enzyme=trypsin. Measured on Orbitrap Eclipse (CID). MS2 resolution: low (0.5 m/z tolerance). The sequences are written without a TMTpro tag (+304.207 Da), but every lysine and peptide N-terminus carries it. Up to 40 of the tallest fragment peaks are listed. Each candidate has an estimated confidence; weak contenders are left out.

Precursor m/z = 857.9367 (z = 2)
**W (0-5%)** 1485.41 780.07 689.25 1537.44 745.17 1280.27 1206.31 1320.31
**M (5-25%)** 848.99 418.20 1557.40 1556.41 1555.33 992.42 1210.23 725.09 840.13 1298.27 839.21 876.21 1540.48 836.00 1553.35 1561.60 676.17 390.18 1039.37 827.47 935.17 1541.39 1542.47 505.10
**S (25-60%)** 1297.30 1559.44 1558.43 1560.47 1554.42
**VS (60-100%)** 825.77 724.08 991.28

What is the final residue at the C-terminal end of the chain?
Arginine, R.

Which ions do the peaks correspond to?
390.18 a1, 418.20 b1, 505.10 b2, 676.17 b4, 724.08 y6, 725.09 y6 13C, 745.17 b5-H2O, 839.21 y7, 848.99 p-H2O++, 876.21 b6, 935.17 y8-NH3, 991.28 b7, 992.42 b7 13C, 1039.37 y9, 1206.31 b9, 1210.23 y11, 1280.27 y12-NH3, 1297.30 y12, 1298.27 y12 13C, 1320.31 b10, 1540.48 b12, 1541.39 b12 13C

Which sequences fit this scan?
LSGNSIDTNNGYR (99%)

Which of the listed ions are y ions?
y6, y7, y9, y11 and y12.